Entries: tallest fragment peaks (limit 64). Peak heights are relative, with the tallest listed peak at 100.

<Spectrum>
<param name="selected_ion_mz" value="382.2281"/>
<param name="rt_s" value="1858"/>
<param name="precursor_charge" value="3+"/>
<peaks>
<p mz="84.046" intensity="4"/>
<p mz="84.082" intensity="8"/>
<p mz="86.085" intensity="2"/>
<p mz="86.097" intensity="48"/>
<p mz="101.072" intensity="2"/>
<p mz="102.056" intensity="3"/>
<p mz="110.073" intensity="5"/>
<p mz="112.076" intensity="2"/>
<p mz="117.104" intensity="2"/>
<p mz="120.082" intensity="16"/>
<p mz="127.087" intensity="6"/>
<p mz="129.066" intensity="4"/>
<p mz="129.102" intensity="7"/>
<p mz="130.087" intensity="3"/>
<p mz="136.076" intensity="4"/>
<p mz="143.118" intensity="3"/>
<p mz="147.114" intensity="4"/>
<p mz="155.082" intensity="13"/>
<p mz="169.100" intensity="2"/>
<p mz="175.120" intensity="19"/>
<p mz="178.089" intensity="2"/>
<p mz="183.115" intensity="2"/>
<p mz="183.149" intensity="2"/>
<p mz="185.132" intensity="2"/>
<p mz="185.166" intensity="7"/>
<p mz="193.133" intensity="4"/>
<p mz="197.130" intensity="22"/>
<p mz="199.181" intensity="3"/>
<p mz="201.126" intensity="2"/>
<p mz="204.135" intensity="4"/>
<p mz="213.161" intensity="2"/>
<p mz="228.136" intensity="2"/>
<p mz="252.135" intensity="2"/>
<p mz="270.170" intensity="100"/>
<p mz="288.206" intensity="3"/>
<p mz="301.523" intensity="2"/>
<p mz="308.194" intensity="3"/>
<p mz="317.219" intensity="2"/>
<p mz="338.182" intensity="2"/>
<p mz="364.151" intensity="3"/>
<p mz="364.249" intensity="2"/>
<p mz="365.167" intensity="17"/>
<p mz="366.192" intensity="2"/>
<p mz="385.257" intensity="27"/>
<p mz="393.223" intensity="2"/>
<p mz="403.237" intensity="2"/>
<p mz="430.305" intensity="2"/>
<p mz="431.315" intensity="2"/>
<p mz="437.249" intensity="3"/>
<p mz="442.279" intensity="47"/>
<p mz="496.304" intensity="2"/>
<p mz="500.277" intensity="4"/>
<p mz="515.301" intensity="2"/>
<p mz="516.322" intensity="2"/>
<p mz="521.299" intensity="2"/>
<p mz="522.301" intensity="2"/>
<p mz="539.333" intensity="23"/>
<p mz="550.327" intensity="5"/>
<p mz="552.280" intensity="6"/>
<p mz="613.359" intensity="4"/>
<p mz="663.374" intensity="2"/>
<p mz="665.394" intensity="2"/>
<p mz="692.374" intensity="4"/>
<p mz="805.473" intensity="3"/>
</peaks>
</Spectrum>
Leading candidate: TTTTLIEPIR
Match confidence: 85%
PTMs: none
Chemical formula: C50H89N13O17
Monoisotopic mass: 1143.6499 Da
Cleavages seen: 3 of 9
Organism: Homo sapiens
Stretches of unproven order: T1-E7
What each peak is: 84.05 [imm(E-H2O)] | 86.10 [imm(L/I)] | 102.06 [imm(E)] | 175.12 [y1+] | 193.13 [y3++] | 288.21 [y2+] | 385.26 [y3+] | 500.28 [b5-H2O+] | 613.36 [b6-H2O+]

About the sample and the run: organism=Homo sapiens. Sample details: material: kidney biopsy, formalin-fixed paraffin-embedded; clinical group: focal segmental glomerulosclerosis (children). The proteins were cleaved with trypsin. The instrument was Q Exactive HF, and the fragmentation method was HCD.